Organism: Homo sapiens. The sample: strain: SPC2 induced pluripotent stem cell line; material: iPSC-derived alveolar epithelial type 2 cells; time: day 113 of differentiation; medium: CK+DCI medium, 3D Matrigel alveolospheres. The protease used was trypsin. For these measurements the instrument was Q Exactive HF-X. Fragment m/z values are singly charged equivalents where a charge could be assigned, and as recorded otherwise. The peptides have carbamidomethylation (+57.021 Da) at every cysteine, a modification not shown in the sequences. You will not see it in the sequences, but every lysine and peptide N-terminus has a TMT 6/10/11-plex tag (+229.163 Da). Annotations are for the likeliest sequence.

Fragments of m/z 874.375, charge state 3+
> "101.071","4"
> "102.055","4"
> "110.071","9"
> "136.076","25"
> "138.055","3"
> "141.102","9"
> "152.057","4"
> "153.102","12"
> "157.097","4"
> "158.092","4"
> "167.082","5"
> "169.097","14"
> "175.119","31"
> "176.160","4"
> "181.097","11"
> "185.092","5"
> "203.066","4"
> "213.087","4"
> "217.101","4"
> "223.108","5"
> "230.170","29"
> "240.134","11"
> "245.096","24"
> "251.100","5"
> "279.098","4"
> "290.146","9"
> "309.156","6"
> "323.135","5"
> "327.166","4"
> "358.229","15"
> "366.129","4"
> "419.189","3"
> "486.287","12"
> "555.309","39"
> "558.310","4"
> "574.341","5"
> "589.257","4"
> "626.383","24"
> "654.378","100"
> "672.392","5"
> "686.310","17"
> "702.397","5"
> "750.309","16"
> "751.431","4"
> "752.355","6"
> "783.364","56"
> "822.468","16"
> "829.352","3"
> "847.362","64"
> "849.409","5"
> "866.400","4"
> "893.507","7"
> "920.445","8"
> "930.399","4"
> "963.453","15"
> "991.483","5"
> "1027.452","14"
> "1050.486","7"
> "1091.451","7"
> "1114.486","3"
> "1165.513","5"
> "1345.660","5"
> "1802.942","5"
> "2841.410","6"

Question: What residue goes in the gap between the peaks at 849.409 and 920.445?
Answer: The residue matching the gap of 71.036 is alanine (A), residue mass 71.037.

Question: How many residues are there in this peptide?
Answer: 21 amino acid residues.

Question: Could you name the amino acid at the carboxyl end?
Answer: It is arginine (R).

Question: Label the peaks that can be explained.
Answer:
  175.119 y1 +R
  290.146 y2 +D
  419.189 y3 +E
  750.309 y6 +PSM(ox)
  847.362 y7 +P
  1091.451 y9 +PM(ox)
  358.229 b1 +Q
  486.287 b2 +Q
  752.355 b4 +S(ph)V
  849.409 b5 +P
  920.445 b6 +A
  991.483 b7 +A
  158.092 y1-NH3
  589.257 y5-CH4SO
  686.310 y6-CH4SO
  783.364 y7-CH4SO
  829.352 y7-H2O
  930.399 y8-CH4SO
  1027.452 y9-CH4SO
  1114.486 y10-CH4SO
  555.309 b3-H3PO4
  654.378 b4-H3PO4
  751.431 b5-H3PO4
  822.468 b6-H3PO4
  893.507 b7-H3PO4
  1345.660 b11-H3PO4
  141.102 int PA-CO
  157.097 int SP-CO
  167.082 int SP-H2O
  169.097 int PA
  185.092 int SP
  203.066 int DS
  217.101 int PM(ox)-CO
  240.134 int PAA
  245.096 int PM(ox)
  279.098 int YD
  327.166 int PAAS
  366.129 int SYD
  101.071 Imm-Q
  102.055 Imm-E
  136.076 Imm-Y
  230.170 cleaved tag

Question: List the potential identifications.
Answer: QQS(ph)VPAASSYDSPM(ox)PPSM(ox)EDR, probability 99%

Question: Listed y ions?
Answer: y1, y2, y3, y6, y7 and y9.